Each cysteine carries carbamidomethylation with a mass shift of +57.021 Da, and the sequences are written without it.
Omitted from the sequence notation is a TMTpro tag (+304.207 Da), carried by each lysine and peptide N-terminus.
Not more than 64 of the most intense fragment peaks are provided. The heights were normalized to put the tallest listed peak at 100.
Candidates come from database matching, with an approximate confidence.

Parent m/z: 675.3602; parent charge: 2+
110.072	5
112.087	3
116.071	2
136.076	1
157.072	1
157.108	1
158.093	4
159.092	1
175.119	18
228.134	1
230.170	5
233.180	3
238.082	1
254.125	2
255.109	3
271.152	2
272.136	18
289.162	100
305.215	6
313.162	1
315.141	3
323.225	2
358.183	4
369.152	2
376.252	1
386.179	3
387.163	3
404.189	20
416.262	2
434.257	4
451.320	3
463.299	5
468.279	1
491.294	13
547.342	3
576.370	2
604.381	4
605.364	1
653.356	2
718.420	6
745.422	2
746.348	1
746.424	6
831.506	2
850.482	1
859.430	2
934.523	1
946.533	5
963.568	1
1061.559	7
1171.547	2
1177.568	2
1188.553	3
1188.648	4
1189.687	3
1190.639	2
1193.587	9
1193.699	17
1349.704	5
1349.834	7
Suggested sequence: WINLDN(deam)NR
Est. probability: 99%
Theoretical neutral mass: 1348.7060 Da | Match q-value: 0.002 | Organism: Python bivittatus | Observed mass: 1348.706 Da
Labelled peaks: imm R-17 at 112.087, y1-18 at 157.108, y1-17 at 158.093, imm W at 159.092, y1 at 175.119, IN internal at 228.134, y2-18 at 271.152, y2-17 at 272.136, y2 at 289.162, cleaved tag at 305.215, y3-18 at 386.179, y3-17 at 387.163, y3 at 404.189, a1 at 463.299, b1 at 491.294, b2 at 604.381, b3 at 718.420, y6 at 746.348, b4 at 831.506, y7 at 859.430, b5 at 946.533, b6 at 1061.559, p at 1349.704

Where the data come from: Species sampled: Python bivittatus. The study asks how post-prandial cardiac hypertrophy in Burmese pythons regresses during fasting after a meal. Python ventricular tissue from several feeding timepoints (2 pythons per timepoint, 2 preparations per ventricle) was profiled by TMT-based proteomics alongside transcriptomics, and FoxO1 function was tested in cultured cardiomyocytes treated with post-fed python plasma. Sample details: material: heart ventricle tissue; mixed: pooled feeding timepoints (TMT multiplex). Peptides were generated by digestion with trypsin. The spectra were recorded on Q Exactive HF-X. Fragment peaks have been charge-reduced to 1+ wherever their charge could be determined.